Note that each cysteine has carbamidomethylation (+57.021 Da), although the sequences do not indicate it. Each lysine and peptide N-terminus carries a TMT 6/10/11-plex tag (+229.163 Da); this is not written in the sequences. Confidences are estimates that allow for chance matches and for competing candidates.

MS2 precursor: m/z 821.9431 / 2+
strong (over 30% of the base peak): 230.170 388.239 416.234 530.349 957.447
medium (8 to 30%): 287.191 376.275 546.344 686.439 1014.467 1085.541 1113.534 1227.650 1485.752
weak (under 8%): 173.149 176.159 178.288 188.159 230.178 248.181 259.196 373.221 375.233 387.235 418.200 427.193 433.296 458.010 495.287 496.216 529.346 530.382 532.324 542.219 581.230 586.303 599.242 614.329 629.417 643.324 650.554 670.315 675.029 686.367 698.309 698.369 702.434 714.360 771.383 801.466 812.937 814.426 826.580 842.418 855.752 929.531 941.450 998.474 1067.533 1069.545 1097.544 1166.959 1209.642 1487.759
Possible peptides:
1. GEP(ox)GGAGADGVPGK, probability 75%
2. something else, probability 25%
Matched peaks:
376.275	y1+
433.296	y2+
530.349	y3+
629.417	y4+
686.439	y5+
801.466	y6+
929.531	y8+
1227.650	y12+
614.329	y12++
287.191	b1+
416.234	b2+
586.303	b4+
643.324	b5+
714.360	b6+
771.383	b7+
842.418	b8+
957.447	b9+
1014.467	b10+
1113.534	b11+
1209.642	y12-H2O+
259.196	a1+
388.239	a2+
686.367	a6+
814.426	a8+
1085.541	a11+
812.937	parent-H2O++
427.193	internal P(ox)GGAGA
230.170	cleaved tag

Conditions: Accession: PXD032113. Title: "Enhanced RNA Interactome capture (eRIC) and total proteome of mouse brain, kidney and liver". Biological source: Mus musculus. The sample: strain: C57BL/6J; genotype: wild type. The sample was digested using trypsin. Note that the instrument was Orbitrap Fusion Lumos.